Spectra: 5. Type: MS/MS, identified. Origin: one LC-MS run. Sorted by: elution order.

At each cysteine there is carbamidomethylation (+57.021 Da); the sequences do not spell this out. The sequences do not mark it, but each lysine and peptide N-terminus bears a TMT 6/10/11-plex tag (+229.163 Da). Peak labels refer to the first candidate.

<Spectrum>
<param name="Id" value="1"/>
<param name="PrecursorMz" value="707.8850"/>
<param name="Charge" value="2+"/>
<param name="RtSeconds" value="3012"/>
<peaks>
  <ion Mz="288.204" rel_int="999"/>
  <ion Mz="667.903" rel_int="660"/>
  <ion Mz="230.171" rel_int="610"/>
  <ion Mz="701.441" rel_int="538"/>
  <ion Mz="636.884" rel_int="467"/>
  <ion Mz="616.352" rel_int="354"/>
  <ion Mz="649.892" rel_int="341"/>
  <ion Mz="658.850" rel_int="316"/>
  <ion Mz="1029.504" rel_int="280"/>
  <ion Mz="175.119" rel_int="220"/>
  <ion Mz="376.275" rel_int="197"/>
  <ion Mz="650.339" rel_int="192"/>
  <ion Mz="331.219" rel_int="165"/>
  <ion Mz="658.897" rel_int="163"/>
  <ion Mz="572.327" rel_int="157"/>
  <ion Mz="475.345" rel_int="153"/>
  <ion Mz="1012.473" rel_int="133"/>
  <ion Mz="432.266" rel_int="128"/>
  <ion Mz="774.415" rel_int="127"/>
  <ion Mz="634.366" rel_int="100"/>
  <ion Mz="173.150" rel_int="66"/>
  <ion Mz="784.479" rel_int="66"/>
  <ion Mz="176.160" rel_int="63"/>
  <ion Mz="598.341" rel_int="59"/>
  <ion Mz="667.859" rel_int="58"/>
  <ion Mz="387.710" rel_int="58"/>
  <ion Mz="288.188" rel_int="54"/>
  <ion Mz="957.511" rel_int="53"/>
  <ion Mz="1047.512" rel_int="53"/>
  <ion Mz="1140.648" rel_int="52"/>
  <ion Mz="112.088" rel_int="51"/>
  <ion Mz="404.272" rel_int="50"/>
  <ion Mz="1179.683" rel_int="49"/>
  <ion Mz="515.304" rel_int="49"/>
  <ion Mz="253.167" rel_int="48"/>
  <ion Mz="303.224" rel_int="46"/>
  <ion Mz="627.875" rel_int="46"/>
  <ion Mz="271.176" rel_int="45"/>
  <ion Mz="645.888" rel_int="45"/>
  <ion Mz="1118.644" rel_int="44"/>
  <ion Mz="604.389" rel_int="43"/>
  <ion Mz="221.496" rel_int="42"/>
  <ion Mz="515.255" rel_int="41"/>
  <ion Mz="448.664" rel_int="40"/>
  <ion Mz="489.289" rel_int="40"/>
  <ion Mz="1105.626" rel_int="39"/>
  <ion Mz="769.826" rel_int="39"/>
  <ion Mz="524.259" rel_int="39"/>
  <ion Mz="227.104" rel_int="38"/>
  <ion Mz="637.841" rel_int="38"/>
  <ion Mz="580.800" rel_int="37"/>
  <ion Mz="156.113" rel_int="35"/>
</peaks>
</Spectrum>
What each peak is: y(1) +K (376.275), y(2) +V (475.345), y(3) +E (604.389), y(4) +P (701.441), b(1) +T (331.219), b(2) +T (432.266), y(5)-H3PO4 (784.479), b(3)-H2O (515.304), b(4)-H3PO4 (616.352), a(1) (303.224), a(2) (404.272), prec-H3PO4 2+ (658.897), whole tag (230.171)
Call: TTTT[Phospho]PEVK
Conf.: 0.85
Alternatives: TTT[Phospho]TPEVK, 0.15
The site of the modification is ambiguous.

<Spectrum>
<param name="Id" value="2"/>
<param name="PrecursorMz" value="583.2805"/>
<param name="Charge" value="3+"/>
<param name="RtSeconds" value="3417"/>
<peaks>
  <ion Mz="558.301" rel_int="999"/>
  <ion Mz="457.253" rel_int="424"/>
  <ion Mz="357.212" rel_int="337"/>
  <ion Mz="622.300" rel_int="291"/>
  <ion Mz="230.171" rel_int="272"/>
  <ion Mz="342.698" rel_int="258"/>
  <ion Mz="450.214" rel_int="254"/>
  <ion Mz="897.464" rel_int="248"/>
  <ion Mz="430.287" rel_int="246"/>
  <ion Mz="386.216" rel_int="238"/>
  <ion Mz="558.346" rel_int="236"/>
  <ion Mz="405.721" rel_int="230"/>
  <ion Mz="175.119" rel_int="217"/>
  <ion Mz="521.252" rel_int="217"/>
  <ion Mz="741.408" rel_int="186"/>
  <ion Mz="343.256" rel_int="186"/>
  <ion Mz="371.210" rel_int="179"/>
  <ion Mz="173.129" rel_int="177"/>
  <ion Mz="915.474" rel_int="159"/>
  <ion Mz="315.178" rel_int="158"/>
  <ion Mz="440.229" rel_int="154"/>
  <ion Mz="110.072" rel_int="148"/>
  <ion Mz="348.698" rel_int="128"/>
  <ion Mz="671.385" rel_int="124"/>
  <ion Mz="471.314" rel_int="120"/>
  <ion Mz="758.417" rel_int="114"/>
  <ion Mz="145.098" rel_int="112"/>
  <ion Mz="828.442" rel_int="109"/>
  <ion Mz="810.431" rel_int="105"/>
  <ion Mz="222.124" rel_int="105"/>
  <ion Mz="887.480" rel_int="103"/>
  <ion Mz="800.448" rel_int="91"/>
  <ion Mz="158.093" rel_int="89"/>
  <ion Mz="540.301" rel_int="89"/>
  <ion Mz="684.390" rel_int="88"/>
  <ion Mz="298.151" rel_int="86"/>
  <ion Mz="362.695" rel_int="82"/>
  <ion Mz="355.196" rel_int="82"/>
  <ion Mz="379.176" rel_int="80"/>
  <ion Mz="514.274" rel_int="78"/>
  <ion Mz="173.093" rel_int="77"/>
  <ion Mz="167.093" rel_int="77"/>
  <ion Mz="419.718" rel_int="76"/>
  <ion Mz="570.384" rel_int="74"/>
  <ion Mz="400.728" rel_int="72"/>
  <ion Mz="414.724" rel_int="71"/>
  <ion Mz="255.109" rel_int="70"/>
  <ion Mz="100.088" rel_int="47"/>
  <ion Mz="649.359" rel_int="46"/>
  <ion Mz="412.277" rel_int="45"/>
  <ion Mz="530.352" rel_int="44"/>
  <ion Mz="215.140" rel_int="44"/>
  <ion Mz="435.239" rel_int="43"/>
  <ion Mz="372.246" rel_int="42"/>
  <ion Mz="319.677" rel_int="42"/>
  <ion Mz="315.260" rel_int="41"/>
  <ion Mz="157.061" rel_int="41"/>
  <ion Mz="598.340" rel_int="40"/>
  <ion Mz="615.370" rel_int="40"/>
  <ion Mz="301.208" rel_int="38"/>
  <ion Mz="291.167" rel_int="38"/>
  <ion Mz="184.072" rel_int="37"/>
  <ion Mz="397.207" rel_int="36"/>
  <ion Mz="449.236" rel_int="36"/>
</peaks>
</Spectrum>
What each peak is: y(1) +R (175.119), y(3) +GM[Oxidation] (379.176), y(4) +A (450.214), y(5) +A (521.252), y(6) +T (622.300), b(1) +L (343.256), b(2) +S (430.287), b(3) +Q (558.346), b(4) +G (615.370), y(1)-NH3 (158.093), y(3)-CH4SO (315.178), y(4)-CH4SO (386.216), y(5)-CH4SO (457.253), y(6)-CH4SO (558.301), y(7)-CH4SO (671.385), y(8)-CH4SO (758.417), b(2)-H2O (412.277), b(4)-NH3 (598.340), b(5)-H3PO4 (684.390), b(6)-H3PO4 (741.408), b(7)-H3PO4 (828.442), b(8)-H3PO4 (915.474), a(1) (315.260), a(3) (530.352), internal ITAA (357.212), whole tag (230.171)
Call: LSQGS[Phospho]GSSITAAGM[Oxidation]R
Conf.: 0.95
Alternatives: none

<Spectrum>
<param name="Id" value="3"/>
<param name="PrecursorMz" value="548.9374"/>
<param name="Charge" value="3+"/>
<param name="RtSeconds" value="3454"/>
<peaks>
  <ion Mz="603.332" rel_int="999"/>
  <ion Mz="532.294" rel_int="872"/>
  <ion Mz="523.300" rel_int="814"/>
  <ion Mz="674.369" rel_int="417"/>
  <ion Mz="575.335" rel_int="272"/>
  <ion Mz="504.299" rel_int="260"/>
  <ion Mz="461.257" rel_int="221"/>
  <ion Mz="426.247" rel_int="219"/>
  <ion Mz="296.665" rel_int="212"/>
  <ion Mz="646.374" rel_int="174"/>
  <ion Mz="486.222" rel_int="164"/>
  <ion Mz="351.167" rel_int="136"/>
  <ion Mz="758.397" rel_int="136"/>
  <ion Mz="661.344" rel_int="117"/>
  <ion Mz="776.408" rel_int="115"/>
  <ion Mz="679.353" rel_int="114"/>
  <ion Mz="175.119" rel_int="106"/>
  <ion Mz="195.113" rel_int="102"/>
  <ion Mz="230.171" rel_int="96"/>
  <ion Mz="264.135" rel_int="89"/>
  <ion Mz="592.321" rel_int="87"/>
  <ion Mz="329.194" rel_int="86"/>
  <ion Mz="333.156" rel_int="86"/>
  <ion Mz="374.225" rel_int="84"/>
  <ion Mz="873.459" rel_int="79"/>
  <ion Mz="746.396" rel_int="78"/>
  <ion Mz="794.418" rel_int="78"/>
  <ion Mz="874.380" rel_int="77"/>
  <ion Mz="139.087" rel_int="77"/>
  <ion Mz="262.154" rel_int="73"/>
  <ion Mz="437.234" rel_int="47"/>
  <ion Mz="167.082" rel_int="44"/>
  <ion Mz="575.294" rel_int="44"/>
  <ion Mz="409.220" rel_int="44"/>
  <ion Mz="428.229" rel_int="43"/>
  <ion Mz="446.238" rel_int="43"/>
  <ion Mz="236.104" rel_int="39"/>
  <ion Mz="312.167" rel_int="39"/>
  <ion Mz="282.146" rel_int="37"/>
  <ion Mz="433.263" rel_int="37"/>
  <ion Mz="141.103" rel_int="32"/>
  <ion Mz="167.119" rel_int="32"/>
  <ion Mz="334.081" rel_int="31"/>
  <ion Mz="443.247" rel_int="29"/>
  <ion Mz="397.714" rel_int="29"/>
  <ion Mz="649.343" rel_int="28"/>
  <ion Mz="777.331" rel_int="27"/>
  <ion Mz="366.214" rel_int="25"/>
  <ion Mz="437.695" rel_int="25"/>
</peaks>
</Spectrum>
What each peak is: y(1) +R (175.119), y(3) +PG (329.194), y(4) +P (426.247), y(5) +P (523.300), y(5) 2+ (262.154), y(7) +SS[Phospho] (777.331), y(8) +P (874.380), y(8) 2+ (437.695), y(9) 2+ +P (486.222), b(2) +GS (374.225), b(3) +S (461.257), b(4) +A (532.294), b(5) +A (603.332), b(6) +A (674.369), y(3)-NH3 (312.167), y(4)-NH3 (409.220), y(6)-H3PO4 (592.321), y(6)-H3PO4 2+ (296.665), y(7)-H3PO4 (679.353), y(8)-H3PO4 (776.408), y(9)-H3PO4 (873.459), y(9)-H3PO4 2+ (437.234), b(3)-H2O (443.247), a(3) (433.263), a(4) (504.299), a(5) (575.335), a(6) (646.374), internal PP-CO (167.119), internal PP (195.113), internal PPS-H2O (264.135), internal PPS (282.146), whole tag (230.171)
Call: GSSAAAPPSS[Phospho]PPPGR
Conf.: 0.98
Alternatives: none

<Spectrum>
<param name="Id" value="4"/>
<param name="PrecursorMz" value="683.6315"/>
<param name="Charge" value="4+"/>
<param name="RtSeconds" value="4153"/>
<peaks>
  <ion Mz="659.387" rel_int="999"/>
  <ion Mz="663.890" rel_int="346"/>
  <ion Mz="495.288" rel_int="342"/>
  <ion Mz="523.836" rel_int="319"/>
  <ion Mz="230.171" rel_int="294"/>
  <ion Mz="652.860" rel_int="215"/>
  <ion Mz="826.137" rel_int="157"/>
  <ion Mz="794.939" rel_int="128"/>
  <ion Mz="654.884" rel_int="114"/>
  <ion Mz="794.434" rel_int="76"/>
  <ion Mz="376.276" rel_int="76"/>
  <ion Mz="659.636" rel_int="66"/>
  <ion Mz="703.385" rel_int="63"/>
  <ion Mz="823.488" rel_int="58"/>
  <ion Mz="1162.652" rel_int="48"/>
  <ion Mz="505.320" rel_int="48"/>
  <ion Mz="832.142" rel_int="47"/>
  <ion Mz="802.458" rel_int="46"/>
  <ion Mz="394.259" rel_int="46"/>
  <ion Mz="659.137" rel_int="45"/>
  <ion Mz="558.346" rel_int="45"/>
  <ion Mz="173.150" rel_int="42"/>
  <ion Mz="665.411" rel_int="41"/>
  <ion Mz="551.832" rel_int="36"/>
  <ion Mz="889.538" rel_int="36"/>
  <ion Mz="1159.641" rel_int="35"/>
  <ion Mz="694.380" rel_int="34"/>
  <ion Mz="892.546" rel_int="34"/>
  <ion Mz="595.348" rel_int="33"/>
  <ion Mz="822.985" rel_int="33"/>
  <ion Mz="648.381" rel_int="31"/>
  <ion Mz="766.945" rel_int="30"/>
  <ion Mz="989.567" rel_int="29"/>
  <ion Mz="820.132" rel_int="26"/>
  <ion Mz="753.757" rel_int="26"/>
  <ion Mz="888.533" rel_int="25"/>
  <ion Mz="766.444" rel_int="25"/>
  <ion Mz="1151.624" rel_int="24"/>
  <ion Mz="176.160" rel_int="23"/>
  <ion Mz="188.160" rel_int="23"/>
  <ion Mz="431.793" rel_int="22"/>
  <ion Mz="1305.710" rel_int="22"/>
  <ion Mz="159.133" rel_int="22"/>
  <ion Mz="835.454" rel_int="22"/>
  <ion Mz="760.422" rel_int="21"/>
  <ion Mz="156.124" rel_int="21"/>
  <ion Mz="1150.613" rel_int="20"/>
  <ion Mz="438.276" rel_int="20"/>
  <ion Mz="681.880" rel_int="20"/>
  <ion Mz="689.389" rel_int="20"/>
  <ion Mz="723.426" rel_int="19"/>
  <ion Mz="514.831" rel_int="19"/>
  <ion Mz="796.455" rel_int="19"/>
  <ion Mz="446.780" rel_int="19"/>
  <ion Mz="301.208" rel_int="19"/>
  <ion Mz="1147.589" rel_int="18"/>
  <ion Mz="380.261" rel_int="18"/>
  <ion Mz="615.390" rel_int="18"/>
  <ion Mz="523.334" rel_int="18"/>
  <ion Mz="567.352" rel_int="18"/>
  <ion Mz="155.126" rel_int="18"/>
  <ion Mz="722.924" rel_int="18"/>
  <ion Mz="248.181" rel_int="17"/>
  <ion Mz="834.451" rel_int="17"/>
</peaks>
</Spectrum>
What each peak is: y(1) +K (376.276), y(2) +E (505.320), y(3) 2+ +K (431.793), y(5) 2+ +PS (523.836), b(1) +A (301.208), b(3) 2+ +KE (394.259), b(5) +SD (989.567), b(5) 2+ (495.288), b(6) 2+ +L (551.832), b(7) 2+ +S (595.348), b(8) 2+ +D (652.860), b(9) 2+ +T (703.385), y(5)-H2O 2+ (514.831), y(6)-H3PO4 2+ (558.346), y(8)-H3PO4 2+ (665.411), y(9)-H3PO4 2+ (722.924), y(10)-H3PO4 2+ (766.444), y(11)-H3PO4 2+ (822.985), b(9)-H2O 2+ (694.380), b(11)-H3PO4 2+ (794.434), prec-H3PO4 4+ (659.137), whole tag (230.171), y(9)-H3PO4 2+ M+1 (723.426), y(10)-H3PO4 2+ M+1 (766.945), b(11)-H3PO4 2+ M+1 (794.939), y(11)-H3PO4 2+ M+1 (823.488)
Call: AKESDLSDTLS[Phospho]PSKEK
Conf.: 0.90
Alternatives: AKESDLSDT[Phospho]LSPSKEK, 0.05
The site of the modification is ambiguous.

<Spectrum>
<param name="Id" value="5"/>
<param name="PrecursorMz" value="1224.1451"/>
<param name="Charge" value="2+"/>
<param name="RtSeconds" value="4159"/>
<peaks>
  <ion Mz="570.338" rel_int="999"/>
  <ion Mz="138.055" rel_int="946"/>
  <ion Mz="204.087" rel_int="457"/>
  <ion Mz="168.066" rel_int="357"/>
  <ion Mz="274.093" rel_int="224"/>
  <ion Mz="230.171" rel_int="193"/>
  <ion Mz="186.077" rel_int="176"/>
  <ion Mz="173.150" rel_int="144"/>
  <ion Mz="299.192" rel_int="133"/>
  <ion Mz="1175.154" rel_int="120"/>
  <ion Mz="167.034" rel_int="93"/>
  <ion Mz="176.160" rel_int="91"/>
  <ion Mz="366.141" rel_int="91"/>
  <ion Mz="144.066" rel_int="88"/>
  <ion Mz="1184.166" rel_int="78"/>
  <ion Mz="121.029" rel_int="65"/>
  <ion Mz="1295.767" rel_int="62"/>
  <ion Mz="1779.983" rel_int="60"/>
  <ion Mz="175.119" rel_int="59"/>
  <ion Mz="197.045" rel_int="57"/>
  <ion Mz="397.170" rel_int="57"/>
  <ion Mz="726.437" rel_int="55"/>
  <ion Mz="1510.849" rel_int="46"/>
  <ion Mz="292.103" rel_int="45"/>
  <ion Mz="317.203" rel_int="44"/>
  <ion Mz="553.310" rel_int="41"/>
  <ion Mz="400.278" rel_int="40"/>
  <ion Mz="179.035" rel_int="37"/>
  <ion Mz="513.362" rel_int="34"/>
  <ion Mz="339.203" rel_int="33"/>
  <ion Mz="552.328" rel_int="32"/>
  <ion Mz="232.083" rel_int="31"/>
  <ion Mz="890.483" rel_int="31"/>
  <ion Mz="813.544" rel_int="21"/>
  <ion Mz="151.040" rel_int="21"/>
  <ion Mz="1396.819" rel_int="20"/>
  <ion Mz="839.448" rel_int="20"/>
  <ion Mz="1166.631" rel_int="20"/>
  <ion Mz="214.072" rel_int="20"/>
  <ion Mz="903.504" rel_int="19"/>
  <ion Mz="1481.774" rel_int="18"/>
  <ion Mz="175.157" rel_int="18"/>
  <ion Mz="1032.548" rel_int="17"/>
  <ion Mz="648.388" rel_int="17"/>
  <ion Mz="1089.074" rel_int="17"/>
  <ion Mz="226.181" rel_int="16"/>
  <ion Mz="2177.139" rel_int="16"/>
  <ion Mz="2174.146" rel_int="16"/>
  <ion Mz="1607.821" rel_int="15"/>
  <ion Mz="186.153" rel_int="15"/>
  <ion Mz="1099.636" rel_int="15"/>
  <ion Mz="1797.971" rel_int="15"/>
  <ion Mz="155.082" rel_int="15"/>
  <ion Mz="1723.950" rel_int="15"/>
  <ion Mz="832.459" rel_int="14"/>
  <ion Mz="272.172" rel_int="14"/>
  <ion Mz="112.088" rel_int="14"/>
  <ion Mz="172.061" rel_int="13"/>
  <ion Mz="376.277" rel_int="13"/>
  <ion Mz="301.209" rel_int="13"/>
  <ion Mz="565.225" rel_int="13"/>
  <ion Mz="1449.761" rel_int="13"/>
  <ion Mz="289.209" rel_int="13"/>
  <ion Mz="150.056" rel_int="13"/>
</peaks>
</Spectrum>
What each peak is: y(1) +R (175.119), y(6) (570.338), y(9) +GKD (1099.636), y(11) +PV (1295.767), y(11) 2+ (648.388), y(12) +T (1396.819), y(13) +N (1510.849), b(1) +S[Phospho] (397.170), y(6)-NH3 (553.310), b(6)-H3PO4 (839.448), b(13)-H3PO4 (1779.983), b(13)-H3PO4 2+ (890.483), prec-H3PO4 2+ (1175.154), internal PGLA (339.203), internal PVGKD (726.437), Imm-R-NH3 (112.088), whole tag (230.171)
Call: S[Phospho]PTENVNTPVGKDPGLAGR
Conf.: 0.90
Alternatives: none

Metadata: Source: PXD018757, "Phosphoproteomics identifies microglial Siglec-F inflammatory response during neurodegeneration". The sample was sourced from Mus musculus. Phosphoproteomics of mouse models of neurodegeneration (CK-p25, 5XFAD, Tau P301S) in hippocampus and cortex, compared with wild-type or control mice. TMT-multiplexed peptides were enriched for phosphotyrosine, MAPK/CDK substrate motifs or global phosphopeptides. Urea lysis, trypsin digestion, TMT 6/10-plex labelling, pTyr IP plus IMAC, pSer/pThr motif IP, high-pH fractionation, Fe-NTA; nanoLC-MS/MS on Q Exactive Plus/HF-X Orbitrap, HCD. Proteins were cut into peptides with trypsin. Which fragmentation method? HCD.